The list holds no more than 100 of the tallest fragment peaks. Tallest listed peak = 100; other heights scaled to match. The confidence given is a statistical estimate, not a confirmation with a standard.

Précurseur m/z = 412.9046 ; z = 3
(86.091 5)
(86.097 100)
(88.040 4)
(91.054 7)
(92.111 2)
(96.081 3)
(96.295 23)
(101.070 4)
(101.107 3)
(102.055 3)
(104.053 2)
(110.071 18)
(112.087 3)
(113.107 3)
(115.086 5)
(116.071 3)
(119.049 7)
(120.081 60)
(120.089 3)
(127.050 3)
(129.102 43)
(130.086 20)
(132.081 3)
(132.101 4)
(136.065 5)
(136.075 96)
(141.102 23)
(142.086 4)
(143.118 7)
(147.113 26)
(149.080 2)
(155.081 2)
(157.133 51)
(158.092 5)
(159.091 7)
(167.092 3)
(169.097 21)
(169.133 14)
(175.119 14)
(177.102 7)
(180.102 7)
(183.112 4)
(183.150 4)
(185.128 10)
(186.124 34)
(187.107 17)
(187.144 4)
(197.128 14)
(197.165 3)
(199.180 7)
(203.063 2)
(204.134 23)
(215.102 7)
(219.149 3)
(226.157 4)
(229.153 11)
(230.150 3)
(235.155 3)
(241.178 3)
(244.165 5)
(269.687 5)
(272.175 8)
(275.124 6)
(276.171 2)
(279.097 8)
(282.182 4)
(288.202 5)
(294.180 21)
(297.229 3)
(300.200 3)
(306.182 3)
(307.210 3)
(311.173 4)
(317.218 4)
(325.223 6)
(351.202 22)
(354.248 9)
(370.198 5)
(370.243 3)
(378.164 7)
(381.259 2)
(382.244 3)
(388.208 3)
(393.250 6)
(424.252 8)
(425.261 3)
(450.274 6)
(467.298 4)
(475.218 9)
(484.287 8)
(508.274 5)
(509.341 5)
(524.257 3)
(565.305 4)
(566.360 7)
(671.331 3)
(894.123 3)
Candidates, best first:
1) AIK[+57.0215]PVYDVFK (0.50)
2) [+57.0215]-AIKPVYDVFK (0.35)
Positional isomers that this scan does not fully resolve.
Species: Escherichia coli
Neutral mass: 1235.692 Da
Fragment matches for the first candidate: immonium L/I 86.097; immonium Y 136.075; immonium F 120.081; a(2) 157.133; y(1)-H2O 129.102; y(1) 147.113; y(2) 294.180; y(1)-NH3 130.086; int. DV-CO 187.107; y(3)(2+) 197.128; b(2) 185.128; int. PVYD 475.218; int. YD 279.097; int. VYD 378.164; int. DV 215.102; b(5) 566.360; b(4)-NH3 450.274; y(3) 393.250; y(4) 508.274; b(4) 467.298; immonium D 88.040; b(3) 370.243; y(5) 671.331; immonium K 101.107; int. K[+57.0215]PV 382.244; y(2)-H2O 276.171

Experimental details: The material is from Escherichia coli. The sample was digested using trypsin. Mass spectrometer: Q Exactive. Fragmentation method: HCD.